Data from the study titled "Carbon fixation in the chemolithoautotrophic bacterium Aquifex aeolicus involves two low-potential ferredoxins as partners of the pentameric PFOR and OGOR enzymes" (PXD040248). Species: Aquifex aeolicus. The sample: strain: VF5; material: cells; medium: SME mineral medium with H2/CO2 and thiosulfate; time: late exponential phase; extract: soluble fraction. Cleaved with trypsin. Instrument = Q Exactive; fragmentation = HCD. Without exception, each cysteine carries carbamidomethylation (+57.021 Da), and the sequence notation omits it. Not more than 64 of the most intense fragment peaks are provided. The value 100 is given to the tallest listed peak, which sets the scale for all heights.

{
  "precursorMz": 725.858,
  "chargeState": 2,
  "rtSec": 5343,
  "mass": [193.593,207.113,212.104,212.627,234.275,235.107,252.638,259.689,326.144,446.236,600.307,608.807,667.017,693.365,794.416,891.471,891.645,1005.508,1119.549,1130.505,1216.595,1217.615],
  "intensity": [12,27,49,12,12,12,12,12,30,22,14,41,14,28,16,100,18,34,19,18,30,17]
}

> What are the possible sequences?
#1 AYPNNPTGNLFSR | 0.99

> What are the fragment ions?
693.365 = y6 | 794.416 = y7 | 891.471 = y8 | 446.236 = y8++ | 1005.508 = y9 | 1119.549 = y10 | 1216.595 = y11 | 608.807 = y11++ | 235.107 = b2 | 207.113 = a2 | 212.104 = internal-PN | 326.144 = internal-PNN

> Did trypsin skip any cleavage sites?
Missed sites: 0.